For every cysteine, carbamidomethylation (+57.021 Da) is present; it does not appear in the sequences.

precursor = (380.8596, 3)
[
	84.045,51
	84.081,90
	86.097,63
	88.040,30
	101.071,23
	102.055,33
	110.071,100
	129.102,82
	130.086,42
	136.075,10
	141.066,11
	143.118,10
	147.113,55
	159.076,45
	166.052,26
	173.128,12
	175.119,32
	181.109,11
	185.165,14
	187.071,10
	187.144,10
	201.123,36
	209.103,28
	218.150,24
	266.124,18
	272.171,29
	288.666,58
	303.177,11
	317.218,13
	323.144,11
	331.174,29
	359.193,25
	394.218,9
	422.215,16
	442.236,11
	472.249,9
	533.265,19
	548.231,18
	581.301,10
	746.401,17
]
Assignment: DAAHAQTEVAK
Confidence: very strong, 99%
Molecular formula: C47H77N15O18 | Theoretical neutral mass: 1139.5571 Da | Precursor mass error: -0.1 ppm | Order taken from the database: D1-A2, A5-E8
Marked peaks:
84.05 → E-H2O immonium
84.08 → K-NH3 immonium
88.04 → a1
101.07 → Q immonium
102.06 → E immonium
110.07 → H immonium
129.10 → y1-H2O
130.09 → y1-NH3
147.11 → y1
159.08 → a2
187.07 → b2
201.12 → y2-NH3
218.15 → y2
317.22 → y3
442.24 → y8^2
746.40 → y7

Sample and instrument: The biological material was derived from Mus musculus. Sample details: genotype: wild type. Proteins were digested with trypsin. MS2 spectra: HCD, acquired on Q Exactive Plus.